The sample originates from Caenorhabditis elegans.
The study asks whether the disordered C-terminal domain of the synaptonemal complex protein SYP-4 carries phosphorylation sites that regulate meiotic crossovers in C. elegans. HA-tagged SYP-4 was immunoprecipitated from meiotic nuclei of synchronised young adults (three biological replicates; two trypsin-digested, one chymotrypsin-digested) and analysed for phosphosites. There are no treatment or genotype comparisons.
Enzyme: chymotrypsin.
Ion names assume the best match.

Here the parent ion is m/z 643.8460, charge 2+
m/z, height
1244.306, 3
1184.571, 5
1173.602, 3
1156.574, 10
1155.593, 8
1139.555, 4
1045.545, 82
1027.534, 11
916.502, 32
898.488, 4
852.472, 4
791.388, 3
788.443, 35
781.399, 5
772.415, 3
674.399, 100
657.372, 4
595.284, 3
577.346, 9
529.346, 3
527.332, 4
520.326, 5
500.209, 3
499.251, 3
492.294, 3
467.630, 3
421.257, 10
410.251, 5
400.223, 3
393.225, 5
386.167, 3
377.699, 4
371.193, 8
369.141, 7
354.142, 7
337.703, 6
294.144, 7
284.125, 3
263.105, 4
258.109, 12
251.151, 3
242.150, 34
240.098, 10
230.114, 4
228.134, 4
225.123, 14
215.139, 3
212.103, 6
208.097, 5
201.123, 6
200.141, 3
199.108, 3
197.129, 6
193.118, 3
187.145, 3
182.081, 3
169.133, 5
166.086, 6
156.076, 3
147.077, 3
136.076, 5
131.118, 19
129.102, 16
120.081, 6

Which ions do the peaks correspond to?
166.086 [y1 +F]; 421.257 [y3 +RV]; 520.326 [y4 +V]; 577.346 [y5 +G]; 674.399 [y6 +P]; 337.703 [y6²⁺]; 788.443 [y7 +N]; 916.502 [y8 +Q]; 1045.545 [y9 +E]; 1173.602 [y10 +Q]; 242.150 [b2 +LQ]; 371.193 [b3 +E]; 499.251 [b4 +Q]; 657.372 [y6-NH3]; 1027.534 [y9-H2O]; 1155.593 [y10-H2O]; 1156.574 [y10-NH3]; 225.123 [b2-NH3]; 595.284 [b5-H2O]; 212.103 [NP internal]; 230.114 [QE-CO internal]; 240.098 [QE-H2O internal]; 258.109 [QE internal]; 386.167 [QEQ internal]; 410.251 [PGVR internal]; 500.209 [QEQN internal]; 120.081 [F immonium]

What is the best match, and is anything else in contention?
LQEQNPGVRVF (confidence 0.99)

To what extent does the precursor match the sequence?
Calculated m/z: 643.8462; error: -0.3 ppm.

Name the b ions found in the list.
b2, b3 and b4.